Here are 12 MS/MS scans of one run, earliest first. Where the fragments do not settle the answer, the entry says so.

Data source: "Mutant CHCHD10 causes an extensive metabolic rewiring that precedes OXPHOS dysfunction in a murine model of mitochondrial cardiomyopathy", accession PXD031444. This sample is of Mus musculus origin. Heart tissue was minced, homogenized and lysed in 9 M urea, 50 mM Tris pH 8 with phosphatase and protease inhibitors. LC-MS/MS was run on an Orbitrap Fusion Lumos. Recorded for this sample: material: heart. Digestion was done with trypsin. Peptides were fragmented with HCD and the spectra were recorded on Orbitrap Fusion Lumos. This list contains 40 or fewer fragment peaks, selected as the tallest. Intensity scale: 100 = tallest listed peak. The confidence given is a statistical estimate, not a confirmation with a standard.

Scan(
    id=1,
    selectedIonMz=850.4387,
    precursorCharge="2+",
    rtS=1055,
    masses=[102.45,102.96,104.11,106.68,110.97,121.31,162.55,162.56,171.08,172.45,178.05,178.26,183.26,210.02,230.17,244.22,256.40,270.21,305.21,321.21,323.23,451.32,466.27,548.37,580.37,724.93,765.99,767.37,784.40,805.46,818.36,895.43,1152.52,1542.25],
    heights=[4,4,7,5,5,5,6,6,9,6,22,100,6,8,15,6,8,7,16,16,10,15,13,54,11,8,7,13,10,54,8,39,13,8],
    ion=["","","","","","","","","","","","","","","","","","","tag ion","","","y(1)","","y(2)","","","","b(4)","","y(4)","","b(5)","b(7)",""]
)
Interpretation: [TMTpro]-SC[Carbamidomethyl]NTQPC[Carbamidomethyl]PK[TMTpro]
How sure: 0.90
Error: -2.9 ppm
Explained intensity: 39%
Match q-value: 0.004
Protein: Papilin (Papln, Q9EPX2)
Taxon: Mus musculus

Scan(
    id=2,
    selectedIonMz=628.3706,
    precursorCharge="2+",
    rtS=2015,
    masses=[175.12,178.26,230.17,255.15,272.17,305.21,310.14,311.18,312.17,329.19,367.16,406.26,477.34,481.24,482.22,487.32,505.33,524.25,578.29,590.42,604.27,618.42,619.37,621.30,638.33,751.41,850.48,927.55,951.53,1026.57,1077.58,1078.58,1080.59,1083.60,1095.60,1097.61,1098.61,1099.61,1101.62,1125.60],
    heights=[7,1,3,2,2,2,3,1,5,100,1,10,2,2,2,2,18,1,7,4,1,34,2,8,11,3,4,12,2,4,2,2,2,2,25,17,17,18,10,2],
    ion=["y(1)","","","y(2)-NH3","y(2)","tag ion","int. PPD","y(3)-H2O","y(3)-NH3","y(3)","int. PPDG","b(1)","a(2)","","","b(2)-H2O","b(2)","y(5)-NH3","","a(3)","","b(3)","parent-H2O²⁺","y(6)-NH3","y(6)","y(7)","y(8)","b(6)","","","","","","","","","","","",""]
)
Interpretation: [TMTpro]-TVLPPDGPR
How sure: 0.99
Error: +0.8 ppm
Explained intensity: 66%
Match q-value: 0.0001

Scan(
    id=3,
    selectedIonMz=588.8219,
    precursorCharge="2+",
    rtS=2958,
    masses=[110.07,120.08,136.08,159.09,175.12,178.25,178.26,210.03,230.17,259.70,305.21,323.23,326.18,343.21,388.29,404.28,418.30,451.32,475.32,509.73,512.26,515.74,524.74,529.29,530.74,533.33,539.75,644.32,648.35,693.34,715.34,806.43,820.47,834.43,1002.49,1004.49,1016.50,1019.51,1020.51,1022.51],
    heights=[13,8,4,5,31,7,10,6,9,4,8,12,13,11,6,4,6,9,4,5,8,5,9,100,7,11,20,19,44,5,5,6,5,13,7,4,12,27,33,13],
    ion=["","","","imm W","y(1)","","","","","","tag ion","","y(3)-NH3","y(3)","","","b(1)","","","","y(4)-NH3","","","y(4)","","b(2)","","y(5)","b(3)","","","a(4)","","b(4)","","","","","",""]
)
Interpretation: [TMTpro]-LDDWPAR
How sure: 0.99
Error: +2.8 ppm
Explained intensity: 52%
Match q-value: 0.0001
Protein: Interferon-induced protein with tetratricopeptide repeats 2 (Ifit2, Q64112)
Taxon: Mus musculus

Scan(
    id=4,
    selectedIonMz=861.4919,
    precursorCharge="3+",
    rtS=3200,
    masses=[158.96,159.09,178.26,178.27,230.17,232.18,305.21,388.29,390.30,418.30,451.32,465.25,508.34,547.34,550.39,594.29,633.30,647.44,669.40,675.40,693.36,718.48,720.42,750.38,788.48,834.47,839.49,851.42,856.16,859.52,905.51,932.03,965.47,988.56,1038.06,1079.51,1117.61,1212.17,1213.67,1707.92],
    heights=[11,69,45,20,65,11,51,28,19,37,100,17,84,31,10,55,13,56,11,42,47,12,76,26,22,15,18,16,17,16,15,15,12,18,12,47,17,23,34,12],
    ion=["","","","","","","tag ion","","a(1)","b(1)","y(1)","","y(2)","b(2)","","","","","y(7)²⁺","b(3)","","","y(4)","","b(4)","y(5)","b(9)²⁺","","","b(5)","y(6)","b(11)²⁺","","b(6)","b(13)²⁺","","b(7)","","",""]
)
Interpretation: [TMTpro]-LEQIAEEQK[TMTpro]ANPDGK[TMTpro]
How sure: 0.99
Error: +0.2 ppm
Explained intensity: 48%
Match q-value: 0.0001
Protein: RNA-binding protein Raly (Raly, Q64012)
Taxon: Mus musculus

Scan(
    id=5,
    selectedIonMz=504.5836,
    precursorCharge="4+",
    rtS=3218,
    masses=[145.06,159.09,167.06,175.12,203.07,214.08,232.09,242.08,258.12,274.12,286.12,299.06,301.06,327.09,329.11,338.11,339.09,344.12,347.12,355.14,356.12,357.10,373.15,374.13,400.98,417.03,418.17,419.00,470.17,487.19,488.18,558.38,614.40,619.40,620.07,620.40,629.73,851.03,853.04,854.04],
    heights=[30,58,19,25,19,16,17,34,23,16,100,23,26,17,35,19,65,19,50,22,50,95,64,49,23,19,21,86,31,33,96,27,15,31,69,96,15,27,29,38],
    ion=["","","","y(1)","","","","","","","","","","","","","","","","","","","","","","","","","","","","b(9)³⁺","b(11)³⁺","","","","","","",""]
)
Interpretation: [TMTpro]-RLQVNILVK[TMTpro]PAR
How sure: 0.60

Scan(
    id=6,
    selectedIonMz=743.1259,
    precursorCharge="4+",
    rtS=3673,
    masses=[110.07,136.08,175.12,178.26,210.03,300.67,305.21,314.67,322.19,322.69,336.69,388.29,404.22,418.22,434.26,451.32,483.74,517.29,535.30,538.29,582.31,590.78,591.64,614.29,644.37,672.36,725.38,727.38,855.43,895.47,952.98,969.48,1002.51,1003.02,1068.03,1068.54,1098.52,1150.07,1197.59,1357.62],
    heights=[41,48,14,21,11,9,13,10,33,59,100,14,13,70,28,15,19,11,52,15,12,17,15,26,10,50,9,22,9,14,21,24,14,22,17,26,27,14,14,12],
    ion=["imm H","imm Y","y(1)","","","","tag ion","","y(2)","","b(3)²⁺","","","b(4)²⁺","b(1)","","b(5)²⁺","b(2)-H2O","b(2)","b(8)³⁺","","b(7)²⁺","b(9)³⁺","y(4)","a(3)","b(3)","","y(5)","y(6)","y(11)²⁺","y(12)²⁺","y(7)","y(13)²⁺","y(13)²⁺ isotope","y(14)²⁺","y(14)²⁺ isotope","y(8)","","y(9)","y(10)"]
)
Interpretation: [TMTpro]-ETHYMVDK[TMTpro]C[Carbamidomethyl]VENQIYEFR
How sure: 0.99
Error: +1.2 ppm
Explained intensity: 81%
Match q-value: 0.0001
Protein: Titin (Ttn, A2ASS6)
Taxon: Mus musculus

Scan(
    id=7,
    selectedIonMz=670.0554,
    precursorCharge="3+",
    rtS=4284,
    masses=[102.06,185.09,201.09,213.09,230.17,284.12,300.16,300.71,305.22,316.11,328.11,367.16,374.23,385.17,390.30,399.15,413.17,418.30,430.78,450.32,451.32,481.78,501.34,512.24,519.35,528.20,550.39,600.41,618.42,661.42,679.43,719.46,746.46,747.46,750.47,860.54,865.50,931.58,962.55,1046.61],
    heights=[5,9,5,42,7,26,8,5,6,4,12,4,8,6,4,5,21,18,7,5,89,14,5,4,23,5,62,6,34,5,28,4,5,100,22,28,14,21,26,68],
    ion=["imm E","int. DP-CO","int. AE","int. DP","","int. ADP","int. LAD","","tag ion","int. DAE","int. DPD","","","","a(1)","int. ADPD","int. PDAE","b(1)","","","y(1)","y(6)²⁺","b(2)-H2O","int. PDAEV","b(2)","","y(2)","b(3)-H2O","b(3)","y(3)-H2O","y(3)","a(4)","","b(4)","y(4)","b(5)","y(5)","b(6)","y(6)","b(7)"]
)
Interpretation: [TMTpro]-LTVELADPDAEVK[TMTpro]
How sure: 0.99
Error: +2.9 ppm
Explained intensity: 93%
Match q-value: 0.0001
Protein: Myosin-binding protein C, cardiac-type (Mybpc3, O70468)
Taxon: Mus musculus

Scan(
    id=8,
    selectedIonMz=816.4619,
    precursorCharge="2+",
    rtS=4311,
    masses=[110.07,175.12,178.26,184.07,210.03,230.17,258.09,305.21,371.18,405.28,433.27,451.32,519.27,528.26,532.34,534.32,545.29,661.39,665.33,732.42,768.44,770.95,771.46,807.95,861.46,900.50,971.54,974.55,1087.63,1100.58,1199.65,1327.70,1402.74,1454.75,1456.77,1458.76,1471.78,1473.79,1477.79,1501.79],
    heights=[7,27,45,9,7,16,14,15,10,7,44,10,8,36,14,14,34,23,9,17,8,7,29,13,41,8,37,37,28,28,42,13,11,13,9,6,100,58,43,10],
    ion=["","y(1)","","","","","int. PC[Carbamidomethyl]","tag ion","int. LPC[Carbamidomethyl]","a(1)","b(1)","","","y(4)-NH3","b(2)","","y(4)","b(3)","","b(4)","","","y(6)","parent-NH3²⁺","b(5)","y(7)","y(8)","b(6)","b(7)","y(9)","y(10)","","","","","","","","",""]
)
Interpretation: [TMTpro]-QVEAELLPC[Carbamidomethyl]LR
How sure: 0.99
Error: +3.4 ppm
Explained intensity: 56%
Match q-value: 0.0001
Protein: Aflatoxin B1 aldehyde reductase member 2 (Akr7a2, Q8CG76)
Taxon: Mus musculus

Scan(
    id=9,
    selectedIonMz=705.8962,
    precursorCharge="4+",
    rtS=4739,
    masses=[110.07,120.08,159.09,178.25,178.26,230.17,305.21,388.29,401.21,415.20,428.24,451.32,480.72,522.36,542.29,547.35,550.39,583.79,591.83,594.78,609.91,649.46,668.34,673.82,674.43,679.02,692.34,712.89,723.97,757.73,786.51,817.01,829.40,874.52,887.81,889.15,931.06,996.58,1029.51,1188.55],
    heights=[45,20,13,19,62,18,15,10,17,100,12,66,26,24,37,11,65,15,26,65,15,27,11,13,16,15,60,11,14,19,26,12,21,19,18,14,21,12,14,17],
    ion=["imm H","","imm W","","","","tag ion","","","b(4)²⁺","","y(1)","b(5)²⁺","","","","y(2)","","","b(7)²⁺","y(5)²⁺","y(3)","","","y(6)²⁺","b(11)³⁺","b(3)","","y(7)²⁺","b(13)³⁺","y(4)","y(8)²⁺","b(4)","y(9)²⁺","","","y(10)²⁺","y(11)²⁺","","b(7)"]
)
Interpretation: [TMTpro]-EEEHMIDWVEK[TMTpro]HVVK[TMTpro]
How sure: 0.99
Error: +3.4 ppm
Explained intensity: 66%
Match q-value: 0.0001
Protein: ATP synthase peripheral stalk subunit b, mitochondrial (Atp5pb, Q9CQQ7)
Taxon: Mus musculus

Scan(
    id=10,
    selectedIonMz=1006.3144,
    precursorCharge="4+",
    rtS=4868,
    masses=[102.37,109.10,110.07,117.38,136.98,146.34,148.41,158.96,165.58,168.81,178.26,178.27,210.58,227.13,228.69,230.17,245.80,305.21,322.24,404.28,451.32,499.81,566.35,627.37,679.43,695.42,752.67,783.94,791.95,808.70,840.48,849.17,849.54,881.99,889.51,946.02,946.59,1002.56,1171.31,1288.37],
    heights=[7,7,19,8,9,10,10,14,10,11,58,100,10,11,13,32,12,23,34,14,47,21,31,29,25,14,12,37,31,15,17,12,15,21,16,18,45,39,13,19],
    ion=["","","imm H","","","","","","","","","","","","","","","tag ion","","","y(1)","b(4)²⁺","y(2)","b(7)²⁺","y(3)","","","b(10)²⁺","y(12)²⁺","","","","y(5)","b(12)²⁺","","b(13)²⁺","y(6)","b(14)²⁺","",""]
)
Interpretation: [TMTpro]-SSSK[TMTpro]PSAPSEPVQLLEHGPPLEEAPAVLDK[TMTpro]
How sure: 0.90
Error: +2.3 ppm
Explained intensity: 45%
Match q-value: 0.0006
Protein: Striated muscle-specific serine/threonine-protein kinase (Speg, Q62407)
Taxon: Mus musculus

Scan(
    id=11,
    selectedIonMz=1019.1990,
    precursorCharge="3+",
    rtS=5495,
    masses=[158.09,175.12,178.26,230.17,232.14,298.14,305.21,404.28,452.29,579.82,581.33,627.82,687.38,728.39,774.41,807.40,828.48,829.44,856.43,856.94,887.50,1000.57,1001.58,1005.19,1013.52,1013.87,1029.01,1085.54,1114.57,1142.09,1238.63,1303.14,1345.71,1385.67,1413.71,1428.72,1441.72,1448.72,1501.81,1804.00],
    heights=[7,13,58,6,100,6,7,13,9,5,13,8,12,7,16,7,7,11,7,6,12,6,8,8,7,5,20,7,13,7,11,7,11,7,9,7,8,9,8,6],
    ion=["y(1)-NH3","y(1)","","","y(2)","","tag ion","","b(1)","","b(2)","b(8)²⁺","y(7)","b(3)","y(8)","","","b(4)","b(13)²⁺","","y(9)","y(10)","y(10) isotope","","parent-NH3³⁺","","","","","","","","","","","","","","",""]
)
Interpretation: [TMTpro]-FEFTPGRDTAEGVSQELISAGLVDGR
How sure: 0.90
Error: +5.5 ppm
Explained intensity: 49%
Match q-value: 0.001

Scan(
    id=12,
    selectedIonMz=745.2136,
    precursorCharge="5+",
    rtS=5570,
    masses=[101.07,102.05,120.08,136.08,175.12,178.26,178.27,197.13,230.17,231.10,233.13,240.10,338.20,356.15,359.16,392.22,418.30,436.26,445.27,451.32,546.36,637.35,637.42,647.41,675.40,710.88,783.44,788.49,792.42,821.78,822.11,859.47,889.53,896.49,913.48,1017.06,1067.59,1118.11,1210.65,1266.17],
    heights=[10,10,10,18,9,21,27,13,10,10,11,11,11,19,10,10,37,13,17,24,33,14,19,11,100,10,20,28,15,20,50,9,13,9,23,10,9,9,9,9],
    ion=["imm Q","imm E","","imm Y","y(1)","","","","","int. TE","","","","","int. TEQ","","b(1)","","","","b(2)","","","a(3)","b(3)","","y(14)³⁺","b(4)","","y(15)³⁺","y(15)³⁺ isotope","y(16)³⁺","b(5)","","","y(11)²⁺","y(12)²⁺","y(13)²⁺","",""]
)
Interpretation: [TMTpro]-IQEITEQLDITTSEYEK[TMTpro]EK[TMTpro]LNER
How sure: 0.99
Error: +2.0 ppm
Explained intensity: 58%
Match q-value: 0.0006
Protein: 60 kDa heat shock protein, mitochondrial (Hspd1, P63038)
Taxon: Mus musculus